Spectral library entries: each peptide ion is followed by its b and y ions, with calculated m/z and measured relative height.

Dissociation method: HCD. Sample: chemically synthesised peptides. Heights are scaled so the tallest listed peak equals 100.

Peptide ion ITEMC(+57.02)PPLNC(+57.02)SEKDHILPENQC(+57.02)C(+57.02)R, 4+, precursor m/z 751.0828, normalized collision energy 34
• 175.119 | 12 y1
• 215.139 | 16 b2
• 312.123 | 4 y4^2
• 344.182 | 10 b3
• 482.192 | 12 y7^2
• 495.180 | 4 y3
• 623.239 | 5 y4
• 737.282 | 19 y5
• 789.693 | 12 y19^3
• 866.324 | 10 y6
• 893.404 | 6 y14^2
• 963.377 | 100 y7
• 1030.441 | 5 y16^2
• 1056.485 | 4 b9
• 1076.461 | 34 y8
• 1135.509 | 12 y18^2
• 1184.036 | 19 y19^2
• 1189.545 | 8 y9
• 1326.604 | 6 y10
• 1441.631 | 4 y11

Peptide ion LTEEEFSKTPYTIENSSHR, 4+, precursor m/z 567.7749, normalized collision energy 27
• 175.119 | 9 y1
• 215.139 | 46 b2
• 243.625 | 3 y4^2
• 300.646 | 8 y5^2
• 312.178 | 3 y2
• 365.167 | 12 y6^2
• 399.210 | 11 y3
• 401.863 | 4 y10^3
• 421.709 | 10 y7^2
• 435.546 | 3 y11^3
• 472.233 | 9 y8^2
• 473.224 | 3 b4
• 482.735 | 2 b8^2
• 486.242 | 16 y4
• 533.259 | 3 b9^2
• 553.765 | 5 y9^2
• 556.278 | 14 y14^3
• 599.292 | 6 y15^3
• 600.285 | 39 y5
• 602.291 | 29 y10^2
• 642.306 | 16 y16^3
• 652.815 | 12 y11^2
• 663.317 | 3 b11^2
• 685.320 | 76 y17^3
• 713.840 | 7 b12^2
• 716.863 | 4 y12^2
• 719.003 | 100 y18^3
• 729.327 | 43 y6
• 760.379 | 12 y13^2
• 833.913 | 10 y14^2
• 842.411 | 13 y7
• 898.434 | 10 y15^2
• 943.459 | 7 y8
• 962.955 | 8 y16^2
• 964.462 | 4 b8
• 1065.510 | 3 b9
• 1203.575 | 3 y10

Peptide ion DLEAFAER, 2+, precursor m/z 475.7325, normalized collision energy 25
• 175.119 | 6 y1
• 229.118 | 58 b2
• 261.637 | 6 y4^2
• 297.156 | 1 y5^2
• 304.162 | 8 y2
• 358.161 | 22 b3
• 361.677 | 2 y6^2
• 375.199 | 24 y3
• 418.219 | 2 y7^2
• 429.198 | 8 b4
• 522.267 | 44 y4
• 576.266 | 1 b5
• 593.304 | 80 y5
• 647.304 | 1 b6
• 722.347 | 100 y6
• 776.346 | 1 b7
• 835.431 | 1 y7

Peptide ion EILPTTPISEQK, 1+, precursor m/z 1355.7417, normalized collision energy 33
• 243.134 | 13 b2
• 275.171 | 11 y2
• 356.218 | 6 b3
• 404.214 | 3 y3
• 453.271 | 3 b4
• 491.246 | 41 y4
• 604.330 | 3 y5
• 655.366 | 3 b6
• 701.383 | 100 y6
• 802.430 | 17 y7
• 903.478 | 3 y8
• 1000.531 | 47 y9
• 1113.615 | 10 y10

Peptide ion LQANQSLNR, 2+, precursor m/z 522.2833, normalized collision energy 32
• 175.119 | 4 y1
• 242.150 | 33 b2
• 289.162 | 6 y2
• 309.172 | 1 y5^2
• 313.187 | 5 b3
• 366.193 | 1 y6^2
• 401.712 | 1 y7^2
• 402.246 | 5 y3
• 427.230 | 1 b4
• 465.741 | 2 y8^2
• 489.278 | 15 y4
• 555.289 | 1 b5
• 617.337 | 9 y5
• 731.379 | 24 y6
• 802.417 | 100 y7
• 930.475 | 5 y8

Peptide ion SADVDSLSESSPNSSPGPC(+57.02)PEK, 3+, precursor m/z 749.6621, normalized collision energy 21
• 159.076 | 52 b2
• 274.103 | 52 b3
• 373.172 | 30 b4
• 392.687 | 13 y7^2
• 488.199 | 14 b5
• 575.231 | 12 b6
• 585.266 | 21 y11^2
• 688.315 | 25 b7
• 780.336 | 35 y15^2
• 784.366 | 25 y7
• 880.394 | 26 y17^2
• 904.389 | 11 b9
• 937.907 | 100 y18^2
• 987.441 | 11 y19^2
• 1044.955 | 72 y20^2

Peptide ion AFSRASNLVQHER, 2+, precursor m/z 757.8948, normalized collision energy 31
• 175.119 | 100 y1
• 304.162 | 14 y2
• 441.220 | 10 y3
• 462.246 | 21 b4
• 569.279 | 16 y4
• 606.318 | 13 b11^2
• 668.347 | 20 y5
• 670.839 | 28 b12^2
• 946.510 | 14 b9
• 982.506 | 21 y8
• 1053.544 | 34 y9
• 1074.569 | 40 b10
• 1340.671 | 46 b12

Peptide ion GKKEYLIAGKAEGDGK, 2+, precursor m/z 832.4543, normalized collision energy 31
• 186.124 | 4 b2
• 204.134 | 4 y2
• 314.219 | 2 b3
• 376.183 | 3 y4
• 443.261 | 2 b4
• 505.225 | 3 y5
• 576.262 | 5 y6
• 719.409 | 6 b6
• 739.896 | 4 y14^2
• 761.379 | 6 y8
• 832.416 | 100 y9
• 903.530 | 3 b8
• 945.500 | 6 y10
• 1058.584 | 5 y11
• 1221.647 | 4 y12
• 1350.690 | 2 y13

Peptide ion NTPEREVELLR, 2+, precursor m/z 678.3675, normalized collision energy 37
• 175.119 | 100 y1
• 216.098 | 17 b2
• 288.203 | 9 y2
• 401.287 | 32 y3
• 457.775 | 28 y7^2
• 478.228 | 1 b8^2
• 530.330 | 11 y4
• 570.822 | 25 y9^2
• 598.294 | 6 b5
• 621.346 | 5 y10^2
• 629.398 | 24 y5
• 727.337 | 8 b6
• 758.441 | 25 y6
• 826.405 | 5 b7
• 955.448 | 50 b8
• 1068.532 | 21 b9
• 1140.637 | 1 y9
• 1181.616 | 14 b10

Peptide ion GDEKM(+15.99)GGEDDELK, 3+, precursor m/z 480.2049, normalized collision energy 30
• 147.113 | 55 y1
• 173.056 | 67 b2
• 260.197 | 59 y2
• 310.150 | 4 y5^2
• 389.239 | 17 y3
• 504.266 | 34 y4
• 569.258 | 48 y10^2
• 619.293 | 100 y5
• 633.780 | 37 y11^2
• 691.272 | 13 b7
• 691.293 | 13 y12^2
• 748.336 | 36 y6
• 805.357 | 15 y7
• 862.379 | 39 y8
• 1009.414 | 27 y9

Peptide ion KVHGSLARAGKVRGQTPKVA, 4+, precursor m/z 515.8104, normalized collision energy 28
• 189.123 | 22 y2
• 228.171 | 9 b2
• 365.230 | 6 b3
• 454.281 | 3 b13^3
• 509.283 | 9 b5
• 549.657 | 10 b16^3
• 566.004 | 22 y17^3
• 582.008 | 17 b17^3
• 611.690 | 86 y18^3
• 624.706 | 100 b18^3
• 644.713 | 37 y19^3
• 872.508 | 4 b17^2

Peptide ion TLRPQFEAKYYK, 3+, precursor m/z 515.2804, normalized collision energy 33
• 147.113 | 100 y1
• 186.124 | 9 b3^2
• 215.139 | 33 b2
• 298.679 | 25 b5^2
• 310.176 | 35 y2
• 336.689 | 39 y5^2
• 371.240 | 27 b3
• 436.735 | 23 b7^2
• 468.293 | 7 b4
• 472.253 | 11 b8^2
• 473.239 | 52 y3
• 474.745 | 13 y7^2
• 587.301 | 16 y9^2
• 596.352 | 70 b5
• 601.334 | 24 y4
• 617.833 | 22 b10^2
• 665.351 | 68 y10^2
• 672.372 | 65 y5
• 699.364 | 22 b11^2
• 721.893 | 37 y11^2
• 743.420 | 28 b6
• 801.414 | 34 y6
• 872.462 | 28 b7
• 943.500 | 16 b8
• 948.483 | 10 y7